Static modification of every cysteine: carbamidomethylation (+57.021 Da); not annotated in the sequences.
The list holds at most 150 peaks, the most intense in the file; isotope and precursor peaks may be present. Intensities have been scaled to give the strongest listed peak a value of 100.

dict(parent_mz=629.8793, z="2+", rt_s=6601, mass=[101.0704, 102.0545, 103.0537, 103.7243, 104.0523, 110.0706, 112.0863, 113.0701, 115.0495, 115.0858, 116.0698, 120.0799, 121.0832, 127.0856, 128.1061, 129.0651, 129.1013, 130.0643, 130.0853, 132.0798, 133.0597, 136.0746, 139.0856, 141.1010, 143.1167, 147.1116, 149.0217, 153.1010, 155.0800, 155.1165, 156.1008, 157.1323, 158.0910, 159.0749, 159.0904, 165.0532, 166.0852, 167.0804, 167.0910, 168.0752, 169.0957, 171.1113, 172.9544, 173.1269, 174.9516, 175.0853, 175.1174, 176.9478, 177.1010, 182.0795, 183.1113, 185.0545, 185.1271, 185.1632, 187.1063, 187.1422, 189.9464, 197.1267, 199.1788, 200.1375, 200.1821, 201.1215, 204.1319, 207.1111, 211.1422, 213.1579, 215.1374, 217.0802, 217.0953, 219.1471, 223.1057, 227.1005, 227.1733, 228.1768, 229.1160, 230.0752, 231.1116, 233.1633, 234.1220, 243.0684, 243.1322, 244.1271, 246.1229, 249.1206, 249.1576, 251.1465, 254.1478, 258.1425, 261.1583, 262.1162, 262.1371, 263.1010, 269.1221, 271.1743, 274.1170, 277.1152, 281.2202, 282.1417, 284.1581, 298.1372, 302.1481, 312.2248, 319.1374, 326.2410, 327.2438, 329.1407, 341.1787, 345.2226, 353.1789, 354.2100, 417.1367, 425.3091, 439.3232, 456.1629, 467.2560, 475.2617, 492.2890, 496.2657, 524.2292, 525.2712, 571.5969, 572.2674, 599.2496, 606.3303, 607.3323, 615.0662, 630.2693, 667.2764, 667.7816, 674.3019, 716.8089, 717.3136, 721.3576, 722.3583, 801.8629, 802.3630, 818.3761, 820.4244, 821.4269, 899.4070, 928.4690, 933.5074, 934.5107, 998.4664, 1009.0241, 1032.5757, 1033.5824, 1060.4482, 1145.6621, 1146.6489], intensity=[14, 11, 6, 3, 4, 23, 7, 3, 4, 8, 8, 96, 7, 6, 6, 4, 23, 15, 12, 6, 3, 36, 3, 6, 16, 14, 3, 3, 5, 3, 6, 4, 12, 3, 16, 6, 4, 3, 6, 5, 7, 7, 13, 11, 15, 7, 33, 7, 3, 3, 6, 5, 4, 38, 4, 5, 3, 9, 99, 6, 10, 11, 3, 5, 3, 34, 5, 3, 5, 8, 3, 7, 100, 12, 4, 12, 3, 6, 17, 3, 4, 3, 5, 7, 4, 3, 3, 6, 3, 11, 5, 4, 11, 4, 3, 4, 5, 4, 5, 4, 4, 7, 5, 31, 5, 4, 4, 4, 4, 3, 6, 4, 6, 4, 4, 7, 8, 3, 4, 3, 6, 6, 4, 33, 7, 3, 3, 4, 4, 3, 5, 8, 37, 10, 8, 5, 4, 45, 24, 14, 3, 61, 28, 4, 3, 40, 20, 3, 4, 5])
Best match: ILVLVDNFGIR 0.99
Modifications: none
Elemental formula: C59H99N15O15
Theoretical neutral mass: 1257.7445 Da
Error: -0.4 ppm
Share of listed intensity explained: 57%
Backbone bonds with an ion: 9 of 10
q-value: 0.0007
Protein match: Dolichyl-diphosphooligosaccharide--protein glycosyltransferase 48 kDa subunit (Bma-ostb-1, A0A0J9Y925)
Protein positions: 27-37
Species: Brugia malayi
Fragment assignments: y1 175.1174; y3 345.2226; y4 492.2890; y5 606.3303; y6 721.3576; y7 820.4244; y8 933.5074; y8^2 467.2560; y9 1032.5757; y10 1145.6621; b2 227.1733; b3 326.2410; b4 439.3232; y1-NH3 158.0910; y2-NH3 271.1743; y4-NH3 475.2617; a2 199.1788; GI-CO internal 143.1167; GI internal 171.1113; LV-CO internal 185.1632; LV internal 213.1579; DN internal 230.0752; NF-CO internal 234.1220; NF internal 262.1162; VLV internal 312.2248; NFG internal 319.1374; VDN internal 329.1407; LVLV internal 425.3091; imm. R-NH3 112.0863; imm. F 120.0799; imm. F iso1 121.0832; a2 iso1 200.1821; b2 iso1 228.1768; b3 iso1 327.2438; y5 iso1 607.3323; y6 iso1 722.3583; y7 iso1 821.4269; y8 iso1 934.5107; y9 iso1 1033.5824

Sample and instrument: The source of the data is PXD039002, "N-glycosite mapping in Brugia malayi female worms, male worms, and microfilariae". The sample derives from Brugia malayi. The sample: material: microfilariae; time: microfilariae; treatment: PNGase F deglycosylation in 18O water; extract: total tryptic peptides (no enrichment). Cleaved with trypsin. Fragmentation was carried out by HCD, with Q Exactive as the instrument.